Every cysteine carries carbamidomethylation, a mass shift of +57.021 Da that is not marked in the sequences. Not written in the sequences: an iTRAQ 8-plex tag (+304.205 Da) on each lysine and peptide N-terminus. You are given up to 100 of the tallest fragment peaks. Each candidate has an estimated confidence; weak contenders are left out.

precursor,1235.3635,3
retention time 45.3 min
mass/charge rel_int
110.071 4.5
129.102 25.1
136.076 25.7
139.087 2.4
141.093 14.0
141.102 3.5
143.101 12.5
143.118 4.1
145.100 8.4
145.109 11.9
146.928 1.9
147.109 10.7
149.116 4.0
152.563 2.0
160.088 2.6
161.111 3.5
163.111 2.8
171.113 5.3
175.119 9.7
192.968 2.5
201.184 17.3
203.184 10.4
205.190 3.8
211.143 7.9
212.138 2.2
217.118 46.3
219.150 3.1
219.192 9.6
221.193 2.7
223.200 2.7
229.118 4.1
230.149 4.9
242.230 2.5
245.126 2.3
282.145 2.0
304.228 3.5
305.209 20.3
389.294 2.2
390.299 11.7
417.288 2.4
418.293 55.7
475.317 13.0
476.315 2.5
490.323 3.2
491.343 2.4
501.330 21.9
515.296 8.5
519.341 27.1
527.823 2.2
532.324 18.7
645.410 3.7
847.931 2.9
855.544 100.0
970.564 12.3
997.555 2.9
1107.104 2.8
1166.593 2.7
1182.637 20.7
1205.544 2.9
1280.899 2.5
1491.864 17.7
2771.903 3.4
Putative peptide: ITPPTTGSTITFSDGKPLVPDDPIIPFIR
Confidence: 0.90
Other possibilities: none found
Mods: only the fixed ones
Chemical formula: C157[13C]14H275N39[15N]2O49
Matched intensity: 53%
Bond coverage: 9 of 28
Source protein: Isocitrate dehydrogenase [NADP] (icd, B0JL76)
Protein positions: 8-36
Residues whose order the peaks leave open: P3-K16, P17-V19, P20-D21, P23-I24, P26-I28
Assignments: y1 = 175.119; y4 = 532.324; y5 = 645.410; y7 = 855.544; y8 = 970.564; y10 = 1182.637; y13 = 1491.864; b1 = 418.293; b2 = 519.341; b16 2+ = 1107.104; y4-NH3 = 515.296; b2-H2O = 501.330; a1 = 390.299; a2 = 491.343; int PL = 211.143; int PF = 245.126; cleaved tag = 305.209

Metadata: The origin of the sample is Microcystis aeruginosa. Experimental condition: strain: FACHB-905; material: cells; medium: BG-11 with varied phosphorus; time: 7 days; mixed conditions: phosphorus 5.4 mg/L (2 replicates), 0.054 mg/L (3 replicates), 0 mg/L (3 replicates); fraction: SCX fraction 6. Cleavage enzyme: trypsin. The measurements used Q Exactive HF as the mass spectrometer and HCD for fragmentation.